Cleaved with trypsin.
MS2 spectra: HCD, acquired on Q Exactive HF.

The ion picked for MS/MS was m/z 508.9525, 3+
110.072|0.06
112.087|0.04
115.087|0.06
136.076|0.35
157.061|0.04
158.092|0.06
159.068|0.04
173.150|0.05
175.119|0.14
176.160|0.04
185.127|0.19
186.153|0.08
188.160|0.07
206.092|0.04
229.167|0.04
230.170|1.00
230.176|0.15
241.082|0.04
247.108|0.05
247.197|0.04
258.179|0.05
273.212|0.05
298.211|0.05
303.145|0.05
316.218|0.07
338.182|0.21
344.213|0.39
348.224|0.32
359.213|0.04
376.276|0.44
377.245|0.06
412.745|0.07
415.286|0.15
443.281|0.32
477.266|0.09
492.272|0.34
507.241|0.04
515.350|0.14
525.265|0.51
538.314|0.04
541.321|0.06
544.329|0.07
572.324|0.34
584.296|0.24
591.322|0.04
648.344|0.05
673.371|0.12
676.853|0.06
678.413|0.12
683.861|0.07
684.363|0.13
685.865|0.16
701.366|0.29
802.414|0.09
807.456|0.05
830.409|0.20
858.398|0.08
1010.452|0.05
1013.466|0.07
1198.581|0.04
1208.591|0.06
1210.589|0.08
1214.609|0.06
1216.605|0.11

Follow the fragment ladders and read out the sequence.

The precursor is at m/z 508.9525, its charge is 3+, and its neutral mass is 1523.836 Da.

Take a proton (1.007) as the start and read the b series from the N-terminus:
b1 344.213: +343.206 = N with the terminal +229.16
b2 443.281: +99.068 = V
b3 572.324: +129.043 = E
b4 701.366: +129.042 = E
b5 830.409: +129.043 = E
Delta mass, final b ion to full peptide (MH+ minus water): 676.42 = a gap (residues unknown)

Together the steps give [TMT6plex]-NVEEE<676.42>, with each open stretch written as its mass.

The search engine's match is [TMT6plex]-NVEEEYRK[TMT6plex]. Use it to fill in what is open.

676.42: YRK[TMT6plex], 676.422 by calculation
Its calculated mass is 1523.835 Da, and the precursor gives 1523.836.

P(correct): 99%
What each peak is: 112.087 immonium R-17; 136.076 immonium Y; 230.170 whole tag; 258.179 y2-17(2+); 316.218 a1; 344.213 b1; 348.224 y3(2+); 376.276 y1; 412.745 y4(2+); 415.286 a2; 443.281 b2; 477.266 y5(2+); 515.350 y2-17; 544.329 a3; 572.324 b3; 591.322 y7(2+); 673.371 a4; 678.413 y3-17; 701.366 b4; 802.414 a5; 807.456 y4-17; 830.409 b5